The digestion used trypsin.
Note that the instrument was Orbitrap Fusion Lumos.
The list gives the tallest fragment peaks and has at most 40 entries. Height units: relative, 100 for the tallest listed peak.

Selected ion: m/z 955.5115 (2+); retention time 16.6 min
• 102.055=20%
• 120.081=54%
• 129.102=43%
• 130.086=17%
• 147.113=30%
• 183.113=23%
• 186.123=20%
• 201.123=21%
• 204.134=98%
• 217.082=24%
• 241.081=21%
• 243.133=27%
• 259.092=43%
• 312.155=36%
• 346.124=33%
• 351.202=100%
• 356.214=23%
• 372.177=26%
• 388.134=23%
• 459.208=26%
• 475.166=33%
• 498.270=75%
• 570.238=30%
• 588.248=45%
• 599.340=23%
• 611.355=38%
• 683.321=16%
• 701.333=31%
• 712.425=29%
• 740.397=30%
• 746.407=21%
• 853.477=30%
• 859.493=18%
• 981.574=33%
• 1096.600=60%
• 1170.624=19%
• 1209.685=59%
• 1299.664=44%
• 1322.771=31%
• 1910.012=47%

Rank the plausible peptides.
LSEEELLDKLEIFFGK, 99%

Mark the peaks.
y1 147.113
y2 204.134
y3 351.202
y4 498.270
y5 611.355
y6 740.397
y7 853.477
y8 981.574
y9 1096.600
y10 1209.685
y11 1322.771
b2 201.123
b4 459.208
b5 588.248
b6 701.333
b10 1170.624
b11 1299.664
y1-H2O 129.102
y1-NH3 130.086
y2-H2O 186.123
b2-H2O 183.113
b3-H2O 312.155
b5-H2O 570.238
b6-H2O 683.321
p 1910.012
int SE 217.082
int EE-H2O 241.081
int EL 243.133
int EE 259.092
int SEE 346.124
int ELL 356.214
int EEL 372.177
int EEE 388.134
int SEEE 475.166
E immonium 102.055
F immonium 120.081